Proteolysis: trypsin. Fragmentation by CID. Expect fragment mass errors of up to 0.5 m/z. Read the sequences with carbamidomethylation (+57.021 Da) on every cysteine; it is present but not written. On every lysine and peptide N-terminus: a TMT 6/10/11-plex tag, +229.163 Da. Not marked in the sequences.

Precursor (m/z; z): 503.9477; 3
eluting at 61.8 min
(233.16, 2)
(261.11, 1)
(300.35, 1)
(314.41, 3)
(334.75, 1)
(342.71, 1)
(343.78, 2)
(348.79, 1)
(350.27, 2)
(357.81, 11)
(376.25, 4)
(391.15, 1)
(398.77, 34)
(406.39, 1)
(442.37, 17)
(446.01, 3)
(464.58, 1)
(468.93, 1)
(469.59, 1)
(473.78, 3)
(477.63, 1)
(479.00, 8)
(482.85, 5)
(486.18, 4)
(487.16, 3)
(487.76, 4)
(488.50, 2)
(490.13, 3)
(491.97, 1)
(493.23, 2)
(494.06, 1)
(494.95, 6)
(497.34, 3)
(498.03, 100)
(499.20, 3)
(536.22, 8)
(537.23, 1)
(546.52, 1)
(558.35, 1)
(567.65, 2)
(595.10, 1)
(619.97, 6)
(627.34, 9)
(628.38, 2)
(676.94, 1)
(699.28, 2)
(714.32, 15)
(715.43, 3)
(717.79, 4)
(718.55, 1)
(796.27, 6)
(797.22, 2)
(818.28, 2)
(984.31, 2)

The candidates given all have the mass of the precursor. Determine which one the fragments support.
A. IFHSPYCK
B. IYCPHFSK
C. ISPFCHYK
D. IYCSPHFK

Selected: A, IFHSPYCK.

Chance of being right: 0.99
Fragment assignments:
  357.81 b4 2+
  376.25 y1
  398.77 y4 2+
  442.37 y5 2+
  479.00 b6-H2O 2+
  487.76 b6 2+
  490.13 b2
  498.03 precursor-H2O 3+
  536.22 y2
  537.23 y2 M+1
  627.34 b3
  628.38 b3 M+1
  699.28 y3
  714.32 b4
  715.43 b4 M+1
  796.27 y4
  797.22 y4 M+1